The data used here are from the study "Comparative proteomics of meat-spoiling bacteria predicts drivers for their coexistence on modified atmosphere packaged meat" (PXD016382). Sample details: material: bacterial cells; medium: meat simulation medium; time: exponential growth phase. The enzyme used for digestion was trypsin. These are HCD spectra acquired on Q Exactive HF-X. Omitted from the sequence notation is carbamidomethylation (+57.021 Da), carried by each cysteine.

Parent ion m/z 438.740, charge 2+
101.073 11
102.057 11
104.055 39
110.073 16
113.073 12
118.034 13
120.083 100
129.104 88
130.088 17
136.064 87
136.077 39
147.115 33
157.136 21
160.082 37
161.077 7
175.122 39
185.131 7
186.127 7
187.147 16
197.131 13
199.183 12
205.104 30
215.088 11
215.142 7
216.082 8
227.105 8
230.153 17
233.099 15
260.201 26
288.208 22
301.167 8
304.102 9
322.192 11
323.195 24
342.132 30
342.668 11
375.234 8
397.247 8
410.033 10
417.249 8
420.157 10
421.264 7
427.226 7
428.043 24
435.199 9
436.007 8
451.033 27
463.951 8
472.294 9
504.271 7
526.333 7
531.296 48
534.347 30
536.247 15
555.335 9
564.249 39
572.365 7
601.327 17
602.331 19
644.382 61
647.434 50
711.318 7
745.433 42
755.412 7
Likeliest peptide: MTINEIR (firm, 99%)
Modifications: none
Monoisotopic mass: 875.4535 Da
Bonds covered: 6 of 6
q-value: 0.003
Neutral mass: 875.465 Da
Residues whose order the peaks leave open: none
Labelled peaks:
102.06	E immonium
104.06	M immonium
175.12	y1+
205.10	a2+
215.09	b2-H2O+
233.10	b2+
288.21	y2+
417.25	y3+
531.30	y4+
644.38	y5+
745.43	y6+